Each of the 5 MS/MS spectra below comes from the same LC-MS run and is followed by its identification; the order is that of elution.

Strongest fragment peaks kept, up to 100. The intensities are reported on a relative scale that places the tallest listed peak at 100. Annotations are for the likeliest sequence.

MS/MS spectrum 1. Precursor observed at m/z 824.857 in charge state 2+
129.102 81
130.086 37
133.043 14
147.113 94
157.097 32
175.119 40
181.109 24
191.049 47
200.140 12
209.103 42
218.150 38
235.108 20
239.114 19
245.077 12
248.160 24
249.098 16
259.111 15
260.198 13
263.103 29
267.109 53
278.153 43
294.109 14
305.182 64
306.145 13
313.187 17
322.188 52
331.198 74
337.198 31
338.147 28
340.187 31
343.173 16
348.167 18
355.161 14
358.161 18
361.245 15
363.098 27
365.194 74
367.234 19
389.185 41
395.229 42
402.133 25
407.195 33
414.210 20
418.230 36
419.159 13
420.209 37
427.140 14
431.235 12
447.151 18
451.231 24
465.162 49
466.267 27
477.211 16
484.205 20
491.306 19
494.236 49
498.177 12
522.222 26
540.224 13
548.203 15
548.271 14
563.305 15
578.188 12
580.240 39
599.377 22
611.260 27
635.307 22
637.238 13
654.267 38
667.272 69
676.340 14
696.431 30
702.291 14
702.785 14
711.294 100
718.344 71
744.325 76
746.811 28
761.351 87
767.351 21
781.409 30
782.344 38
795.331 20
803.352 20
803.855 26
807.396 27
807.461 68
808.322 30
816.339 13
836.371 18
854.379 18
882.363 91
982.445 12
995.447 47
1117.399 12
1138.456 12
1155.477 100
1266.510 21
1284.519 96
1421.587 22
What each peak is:
147.113  y1
218.150  y2
305.182  y3
420.209  y4
580.240  y5
667.272  y6
795.331  y7
882.363  y8
995.447  y9
1155.477  y10
1284.519  y11
1421.587  y12
711.294  y12++
746.811  y13++
157.097  b1
365.194  b3
494.236  b4
654.267  b5
767.351  b6
854.379  b7
982.445  b8
130.086  y1-NH3
1138.456  y10-NH3
1266.510  y11-H2O
702.291  y12-H2O++
702.785  y12-NH3++
836.371  b7-H2O
129.102  a1
200.140  a2
337.198  a3
816.339  prec-NH3++
181.109  int AH-CO
209.103  int AH
239.114  int HE-CO
249.098  int HE-H2O
267.109  int HE
338.147  int AHE
363.098  int SC(cam)D
427.140  int HEC(cam)
498.177  int AHEC(cam)
540.224  int HEC(cam)L
133.043  immonium C(cam)
Rank 1: (carb)-LAHEC(cam)LSQSC(cam)DSAK
Confidence: 0.99
Mods: carbamylation on the N-terminus, carbamidomethylation on C5 and carbamidomethylation on C10

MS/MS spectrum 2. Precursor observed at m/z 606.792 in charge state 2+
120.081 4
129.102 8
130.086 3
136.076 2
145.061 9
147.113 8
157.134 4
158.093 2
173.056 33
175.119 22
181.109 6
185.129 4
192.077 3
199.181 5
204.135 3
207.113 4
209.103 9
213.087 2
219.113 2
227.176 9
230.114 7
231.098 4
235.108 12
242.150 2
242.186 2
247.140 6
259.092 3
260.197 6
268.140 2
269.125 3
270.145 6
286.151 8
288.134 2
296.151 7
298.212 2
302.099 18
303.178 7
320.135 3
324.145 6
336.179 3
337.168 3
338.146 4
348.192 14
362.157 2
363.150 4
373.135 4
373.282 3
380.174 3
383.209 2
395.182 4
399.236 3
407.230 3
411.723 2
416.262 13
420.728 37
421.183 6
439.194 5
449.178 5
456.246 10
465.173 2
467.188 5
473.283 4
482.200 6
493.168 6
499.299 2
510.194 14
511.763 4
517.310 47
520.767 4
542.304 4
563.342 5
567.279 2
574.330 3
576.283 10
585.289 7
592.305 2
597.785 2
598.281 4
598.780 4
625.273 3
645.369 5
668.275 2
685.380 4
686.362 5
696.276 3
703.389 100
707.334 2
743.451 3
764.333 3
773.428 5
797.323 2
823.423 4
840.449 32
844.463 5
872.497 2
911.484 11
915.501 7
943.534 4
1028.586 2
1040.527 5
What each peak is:
175.119  y1
303.178  y2
416.262  y3
517.310  y4
703.389  y5
840.449  y6
420.728  y6++
911.484  y7
456.246  y7++
1040.527  y8
520.767  y8++
173.056  b1
302.099  b2
373.135  b3
510.194  b4
696.276  b5
797.323  b6
158.093  y1-NH3
286.151  y2-NH3
399.236  y3-NH3
499.299  y4-H2O
685.380  y5-H2O
686.362  y5-NH3
823.423  y6-NH3
411.723  y6-H2O++
511.763  y8-H2O++
145.061  a1
482.200  a4
668.275  a5
597.785  prec-H2O++
598.281  prec-NH3++
181.109  int AH-CO
209.103  int AH
242.150  int IQ
288.134  int WT
296.151  int HW-CO
320.135  int EAH-H2O
324.145  int HW
338.146  int EAH
395.182  int AHW
598.780  prec-NH3++ iso1
Rank 1: (carb)-EEAHWTIQR
Confidence: 0.99
Mods: carbamylation on the N-terminus

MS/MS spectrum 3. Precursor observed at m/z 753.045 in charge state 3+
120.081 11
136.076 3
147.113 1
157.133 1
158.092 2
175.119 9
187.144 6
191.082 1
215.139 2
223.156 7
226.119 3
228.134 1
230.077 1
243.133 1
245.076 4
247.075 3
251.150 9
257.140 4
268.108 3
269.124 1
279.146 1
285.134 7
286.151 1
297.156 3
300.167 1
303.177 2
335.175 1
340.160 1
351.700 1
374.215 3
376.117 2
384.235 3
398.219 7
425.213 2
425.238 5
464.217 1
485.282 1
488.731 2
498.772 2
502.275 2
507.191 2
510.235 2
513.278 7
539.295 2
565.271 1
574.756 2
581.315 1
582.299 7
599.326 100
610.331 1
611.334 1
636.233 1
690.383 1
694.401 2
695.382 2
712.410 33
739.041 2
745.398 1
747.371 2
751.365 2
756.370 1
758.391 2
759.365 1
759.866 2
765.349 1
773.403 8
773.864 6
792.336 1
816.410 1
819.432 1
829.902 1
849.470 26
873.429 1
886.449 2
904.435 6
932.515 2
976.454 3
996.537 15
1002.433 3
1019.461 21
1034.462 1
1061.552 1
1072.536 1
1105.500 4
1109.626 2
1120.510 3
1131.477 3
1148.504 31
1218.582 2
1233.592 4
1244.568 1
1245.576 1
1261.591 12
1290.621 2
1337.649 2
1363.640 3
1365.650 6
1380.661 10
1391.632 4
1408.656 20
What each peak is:
175.119  y1
303.177  y2
374.215  y3
502.275  y4
599.326  y5
300.167  y5++
712.410  y6
849.470  y7
425.238  y7++
996.537  y8
498.772  y8++
1109.626  y9
228.134  b2
384.235  b3
513.278  b4
257.140  b4++
610.331  b5
904.435  b7
1019.461  b8
510.235  b8++
1148.504  b9
574.756  b9++
1261.591  b10
1408.656  b11
829.902  b13++
158.092  y1-NH3
286.151  y2-NH3
582.299  y5-NH3
695.382  y6-NH3
297.156  b5-NH3++
756.370  b6-NH3
1002.433  b8-NH3
1131.477  b9-NH3
1244.568  b10-NH3
1391.632  b11-NH3
485.282  a4
1120.510  a9
1233.592  a10
1380.661  a11
747.371  prec-NH3+++
215.139  int EI-CO
223.156  int HL-CO
226.119  int PQ
243.133  int EI
245.076  int DE
247.075  int MD
251.150  int HL
285.134  int FH
376.117  int MDE
398.219  int IFH
425.213  int PQAQ
507.191  int PYMD
636.233  int PYMDE
120.081  immonium F
136.076  immonium Y
1245.576  b10-NH3 iso1
Rank 1: (carb)-ALREPYMDEIFHLPQAQR
Confidence: 0.99
Mods: carbamylation on the N-terminus

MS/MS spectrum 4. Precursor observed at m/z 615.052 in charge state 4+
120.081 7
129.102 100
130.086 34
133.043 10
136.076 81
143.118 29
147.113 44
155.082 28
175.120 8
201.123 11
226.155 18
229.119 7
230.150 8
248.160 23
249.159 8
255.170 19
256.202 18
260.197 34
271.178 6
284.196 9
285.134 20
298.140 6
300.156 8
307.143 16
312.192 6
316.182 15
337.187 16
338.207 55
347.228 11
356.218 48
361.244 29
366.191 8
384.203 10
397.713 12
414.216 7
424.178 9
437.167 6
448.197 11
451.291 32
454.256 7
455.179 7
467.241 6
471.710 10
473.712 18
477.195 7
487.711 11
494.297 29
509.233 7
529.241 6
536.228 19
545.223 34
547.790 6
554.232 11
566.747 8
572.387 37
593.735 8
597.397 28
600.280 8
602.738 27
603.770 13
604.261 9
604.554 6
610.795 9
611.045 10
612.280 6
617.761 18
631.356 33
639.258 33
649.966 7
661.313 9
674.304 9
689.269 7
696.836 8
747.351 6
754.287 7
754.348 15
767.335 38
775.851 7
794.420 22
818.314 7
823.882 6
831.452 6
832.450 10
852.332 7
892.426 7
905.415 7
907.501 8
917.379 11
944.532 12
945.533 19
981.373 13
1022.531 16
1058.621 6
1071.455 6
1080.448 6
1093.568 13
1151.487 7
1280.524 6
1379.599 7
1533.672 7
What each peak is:
147.113  y1
248.160  y2
347.228  y3
494.297  y4
631.356  y5
316.182  y5++
794.420  y6
397.713  y6++
907.501  y7
454.256  y7++
1022.531  y8
1093.568  y9
271.178  b2
775.851  b12++
129.102  y1-H2O
130.086  y1-NH3
230.150  y2-H2O
471.710  b7-NH3++
1071.455  b8-NH3
536.228  b8-NH3++
617.761  b9-NH3++
674.304  b10-NH3++
1533.672  b12-NH3
767.335  b12-NH3++
823.882  b13-NH3++
905.415  b14-NH3++
610.795  prec-NH3++++
300.156  int LAD
384.203  int HFV
414.216  int LYH
448.197  int YHF
529.241  int DLYH
120.081  immonium F
133.043  immonium C(cam)
136.076  immonium Y
611.045  prec-NH3++++ iso1
Rank 1: (carb)-KVEQC(cam)RDEYLADLYHFVTK
Confidence: 0.99
Mods: carbamylation on the N-terminus and carbamidomethylation on C5

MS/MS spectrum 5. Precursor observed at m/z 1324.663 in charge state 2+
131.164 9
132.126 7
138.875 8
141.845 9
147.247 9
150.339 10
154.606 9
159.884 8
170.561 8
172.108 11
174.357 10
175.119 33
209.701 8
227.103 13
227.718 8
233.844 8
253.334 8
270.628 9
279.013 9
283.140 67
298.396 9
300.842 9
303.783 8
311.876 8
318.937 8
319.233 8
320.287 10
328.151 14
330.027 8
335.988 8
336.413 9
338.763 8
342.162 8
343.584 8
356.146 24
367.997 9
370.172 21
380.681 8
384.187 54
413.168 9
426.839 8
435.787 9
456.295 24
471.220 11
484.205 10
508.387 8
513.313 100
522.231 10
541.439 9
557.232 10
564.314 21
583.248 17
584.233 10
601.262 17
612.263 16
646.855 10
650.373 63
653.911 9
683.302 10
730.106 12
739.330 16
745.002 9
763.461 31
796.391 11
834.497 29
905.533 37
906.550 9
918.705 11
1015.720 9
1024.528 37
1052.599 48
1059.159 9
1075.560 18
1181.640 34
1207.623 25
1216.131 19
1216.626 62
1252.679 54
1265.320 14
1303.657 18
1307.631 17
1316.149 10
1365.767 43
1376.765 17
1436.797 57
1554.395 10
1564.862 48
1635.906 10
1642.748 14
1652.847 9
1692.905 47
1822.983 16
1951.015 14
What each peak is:
175.119  y1
456.295  y4
513.313  y5
650.373  y6
763.461  y7
834.497  y8
905.533  y9
1052.599  y10
1181.640  y11
1252.679  y12
1365.767  y13
1436.797  y14
1564.862  y15
1635.906  y16
1692.905  y17
1951.015  y19
1024.528  y20++
1216.131  y24++
601.262  b6
1207.623  y24-NH3++
583.248  b6-H2O
584.233  b6-NH3
1316.149  prec-NH3++
227.103  int PE
283.140  int PGQ
328.151  int TPE
356.146  int PEE
370.172  int SPGQ
384.187  int PGQT
413.168  int PEEG
484.205  int PEEGA
612.263  int PEEGAQ
Rank 1: (carb)-SSPGQTPEEGAQALAEFAALHGPALR
Confidence: 0.99
Mods: carbamylation on the N-terminus

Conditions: This one is from Homo sapiens. Experimental condition: clinical group: histologically normal; time: adult; material: CD4+ T cells; extract: basic reversed-phase peptide fractionation; method: basic reversed-phase fractionation, LTQ Orbitrap Elite; fraction: 21. Enzymatic digestion was performed using trypsin. Fragmentation = HCD.